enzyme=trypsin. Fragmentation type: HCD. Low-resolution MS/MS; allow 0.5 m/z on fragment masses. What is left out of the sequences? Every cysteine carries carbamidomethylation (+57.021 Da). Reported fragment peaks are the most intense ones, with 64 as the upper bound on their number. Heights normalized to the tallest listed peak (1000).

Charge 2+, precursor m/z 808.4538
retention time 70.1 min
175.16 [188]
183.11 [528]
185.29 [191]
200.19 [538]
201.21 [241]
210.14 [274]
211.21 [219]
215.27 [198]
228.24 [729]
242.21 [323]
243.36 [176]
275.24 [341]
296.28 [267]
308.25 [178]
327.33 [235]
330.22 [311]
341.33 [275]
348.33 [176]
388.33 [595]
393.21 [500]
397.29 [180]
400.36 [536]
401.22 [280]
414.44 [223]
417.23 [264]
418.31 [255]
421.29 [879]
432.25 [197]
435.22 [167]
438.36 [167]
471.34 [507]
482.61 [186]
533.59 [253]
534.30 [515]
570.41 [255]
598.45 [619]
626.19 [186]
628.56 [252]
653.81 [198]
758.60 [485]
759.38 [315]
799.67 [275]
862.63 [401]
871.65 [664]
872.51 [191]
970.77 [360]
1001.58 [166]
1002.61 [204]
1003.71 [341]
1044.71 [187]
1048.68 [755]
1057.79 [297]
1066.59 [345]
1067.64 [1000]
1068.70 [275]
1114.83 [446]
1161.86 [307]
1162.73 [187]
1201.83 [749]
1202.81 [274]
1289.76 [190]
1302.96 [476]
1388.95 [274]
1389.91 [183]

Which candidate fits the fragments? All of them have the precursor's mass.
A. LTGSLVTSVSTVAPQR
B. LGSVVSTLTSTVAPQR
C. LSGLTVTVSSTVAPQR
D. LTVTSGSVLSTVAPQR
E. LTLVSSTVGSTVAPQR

D, namely LTVTSGSVLSTVAPQR. Looking at matched b and y ions, we get 7 for A, 5 for B, 6 for C, 12 for D and 6 for E.

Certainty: very strong
Fragment matches: 175.16 (y1), 215.27 (b2), 296.28 (b3-H2O), 400.36 (y3), 471.34 (y4), 570.41 (y5), 628.56 (b7-H2O), 758.60 (y7), 799.67 (prec-H2O^2), 871.65 (y8), 872.51 (y8 13C), 970.77 (y9), 1057.79 (y10), 1114.83 (y11), 1201.83 (y12), 1202.81 (y12 13C), 1302.96 (y13)